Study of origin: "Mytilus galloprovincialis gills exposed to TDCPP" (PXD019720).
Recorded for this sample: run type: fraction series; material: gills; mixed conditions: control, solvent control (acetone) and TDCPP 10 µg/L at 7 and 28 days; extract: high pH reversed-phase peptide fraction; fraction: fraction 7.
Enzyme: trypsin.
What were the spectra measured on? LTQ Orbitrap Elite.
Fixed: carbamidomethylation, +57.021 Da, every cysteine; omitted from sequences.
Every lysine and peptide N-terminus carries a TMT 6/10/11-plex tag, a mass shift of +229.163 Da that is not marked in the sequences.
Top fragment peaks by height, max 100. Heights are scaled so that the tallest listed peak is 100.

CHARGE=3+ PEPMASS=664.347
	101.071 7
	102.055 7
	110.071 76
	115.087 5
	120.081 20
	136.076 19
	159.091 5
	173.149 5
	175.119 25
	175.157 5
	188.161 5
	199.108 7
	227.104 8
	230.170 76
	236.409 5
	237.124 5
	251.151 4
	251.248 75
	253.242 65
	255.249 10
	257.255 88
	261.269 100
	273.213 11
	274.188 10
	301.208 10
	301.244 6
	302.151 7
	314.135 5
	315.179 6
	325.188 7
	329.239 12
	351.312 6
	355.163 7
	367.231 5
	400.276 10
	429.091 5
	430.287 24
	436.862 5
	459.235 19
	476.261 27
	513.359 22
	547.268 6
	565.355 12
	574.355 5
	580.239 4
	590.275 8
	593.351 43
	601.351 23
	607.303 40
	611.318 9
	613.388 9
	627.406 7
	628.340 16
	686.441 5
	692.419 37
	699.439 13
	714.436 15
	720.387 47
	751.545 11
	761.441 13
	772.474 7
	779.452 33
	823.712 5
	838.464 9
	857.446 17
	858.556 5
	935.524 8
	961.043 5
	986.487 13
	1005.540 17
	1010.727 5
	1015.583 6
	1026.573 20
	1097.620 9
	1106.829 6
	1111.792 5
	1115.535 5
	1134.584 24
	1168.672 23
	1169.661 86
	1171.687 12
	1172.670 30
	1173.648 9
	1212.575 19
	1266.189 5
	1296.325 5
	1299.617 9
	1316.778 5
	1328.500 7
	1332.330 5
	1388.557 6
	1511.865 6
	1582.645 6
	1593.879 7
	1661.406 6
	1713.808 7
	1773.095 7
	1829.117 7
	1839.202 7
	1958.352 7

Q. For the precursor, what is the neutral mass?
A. The value is 1990.019 Da, the product of (m/z − 1.00728) and 3.

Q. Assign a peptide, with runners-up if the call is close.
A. VTYVSPEEHIMPGFR
Estimated probability: 0.99
Lower-ranked matches: none found

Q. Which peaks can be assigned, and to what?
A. 102.055 -> E immonium; 110.071 -> H immonium; 120.081 -> F immonium; 136.076 -> Y immonium; 175.119 -> y1; 230.170 -> intact tag; 301.244 -> a1; 302.151 -> internal PGF; 314.135 -> internal SPE; 329.239 -> b1; 430.287 -> b2; 459.235 -> y4-NH3; 476.261 -> y4; 565.355 -> a3; 590.275 -> y5-NH3; 593.351 -> b3; 607.303 -> y5; 692.419 -> b4; 720.387 -> y6; 761.441 -> b5-H2O; 779.452 -> b5; 857.446 -> y7; 986.487 -> y8; 1005.540 -> b7; 1115.535 -> y9; 1134.584 -> b8; 1212.575 -> y10; 1299.617 -> y11

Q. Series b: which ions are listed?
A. b1, b2, b3, b4, b5, b7 and b8.

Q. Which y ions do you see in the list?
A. y1, y4, y5, y6, y7, y8, y9, y10 and y11.

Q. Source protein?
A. TIR domain-containing protein (MGAL_10B013176, A0A8B6DNE6), residues 58 to 72; it is shared, with other genes numbering 1.

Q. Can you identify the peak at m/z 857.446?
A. The ion observed at m/z 857.446 is y7. It represents the last 7 residues (HIMPGFR), charge 1+.